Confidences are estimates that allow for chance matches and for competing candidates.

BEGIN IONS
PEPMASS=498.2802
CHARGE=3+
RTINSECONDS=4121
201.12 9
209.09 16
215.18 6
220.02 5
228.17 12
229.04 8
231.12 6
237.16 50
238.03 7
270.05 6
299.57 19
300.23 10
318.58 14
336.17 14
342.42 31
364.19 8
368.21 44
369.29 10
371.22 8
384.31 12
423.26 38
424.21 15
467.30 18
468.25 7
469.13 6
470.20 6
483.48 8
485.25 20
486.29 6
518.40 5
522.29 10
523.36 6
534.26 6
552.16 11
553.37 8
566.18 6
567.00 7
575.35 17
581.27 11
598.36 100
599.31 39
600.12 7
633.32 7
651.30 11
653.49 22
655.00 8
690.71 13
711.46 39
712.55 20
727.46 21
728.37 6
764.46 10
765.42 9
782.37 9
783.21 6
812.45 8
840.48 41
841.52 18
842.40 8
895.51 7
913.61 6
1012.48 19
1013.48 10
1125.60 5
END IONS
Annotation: 231.12 y2 +VL; 368.21 y3 +H; 467.30 y4 +V; 653.49 y5 +W; 782.37 y6 +E; 895.51 y7 +L; 633.32 y10^2 +RVD; 690.71 y11^2 +N; 228.17 b2 +LN; 384.31 b3 +R; 483.48 b4 +V; 598.36 b5 +D; 711.46 b6 +L; 840.48 b7 +E; 1125.60 b9 +WV; 764.46 y6-H2O; 581.27 b5-NH3; 369.29 y3 13C; 468.25 y4 13C; 599.31 b5 13C; 712.55 b6 13C; 841.52 b7 13C
Peptide call: LNRVDLEWVHVL
How sure: 99%
PTMs: none | Elemental formula: C69H109N19O18 | Share of listed intensity explained: 48% | Cleavages seen: 10 of 11 | Observed mass: 1491.819 Da | Cleavage: one end was not made by the enzyme | Residues the ladder does not order: V11-L12

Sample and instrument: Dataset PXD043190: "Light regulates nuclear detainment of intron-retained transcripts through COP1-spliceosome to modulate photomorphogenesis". The sample was obtained from Arabidopsis thaliana. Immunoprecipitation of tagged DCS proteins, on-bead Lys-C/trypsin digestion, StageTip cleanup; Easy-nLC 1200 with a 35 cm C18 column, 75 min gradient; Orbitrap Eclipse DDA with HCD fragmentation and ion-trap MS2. The sample: genotype: DCS5 overexpression (YFP tag); treatment: immunoprecipitation bait DCS5 (YFP tag). Peptides were produced with trypsin as the protease. Acquired with HCD fragmentation. Fragments were measured at unit resolution, so match them within 0.5 m/z.